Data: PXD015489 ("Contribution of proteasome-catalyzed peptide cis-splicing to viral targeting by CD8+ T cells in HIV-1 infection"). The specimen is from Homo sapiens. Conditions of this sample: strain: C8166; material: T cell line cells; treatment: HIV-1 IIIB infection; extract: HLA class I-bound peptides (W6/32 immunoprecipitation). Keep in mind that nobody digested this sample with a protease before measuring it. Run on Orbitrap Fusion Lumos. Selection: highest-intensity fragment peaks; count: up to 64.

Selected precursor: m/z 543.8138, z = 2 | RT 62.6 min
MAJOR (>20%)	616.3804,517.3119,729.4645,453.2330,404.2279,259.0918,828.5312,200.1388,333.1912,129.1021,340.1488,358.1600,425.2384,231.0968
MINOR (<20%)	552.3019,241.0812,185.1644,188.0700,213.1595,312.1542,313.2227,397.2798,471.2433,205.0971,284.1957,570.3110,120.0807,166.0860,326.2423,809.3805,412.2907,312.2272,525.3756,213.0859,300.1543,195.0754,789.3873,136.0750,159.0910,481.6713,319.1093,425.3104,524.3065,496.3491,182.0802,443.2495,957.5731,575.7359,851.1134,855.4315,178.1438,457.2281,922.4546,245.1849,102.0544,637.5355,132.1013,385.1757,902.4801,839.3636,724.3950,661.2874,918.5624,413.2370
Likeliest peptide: EEVIVIAKW
Chance of being right: 99%
Could also be: none close
PTMs: none; Elemental formula: C52H83N11O14; Calculated monoisotopic mass: 1085.6121 Da; Intensity explained: 79%; Cleavages seen: 8 of 8; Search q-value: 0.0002; Taxon: Homo sapiens; Order taken from the database: none
Labelled peaks:
mz,ion
616.38,y5
517.31,y4
729.46,y6
453.23,b4-H2O
404.23,y3
259.09,b2
828.53,y7
200.14,int AK
333.19,y2
340.15,b3-H2O
358.16,b3
231.10,a2
552.30,b5-H2O
241.08,b2-H2O
185.16,int VI-CO
213.16,int VI
313.22,int IAK
397.28,int IVIA
471.24,b4
205.10,y1
284.20,int VIA
570.31,b5
326.24,int IVI
412.29,int VIAK
312.23,int VIV
159.09,imm(W)
425.31,int VIVI
443.25,a4
957.57,y8
102.05,a1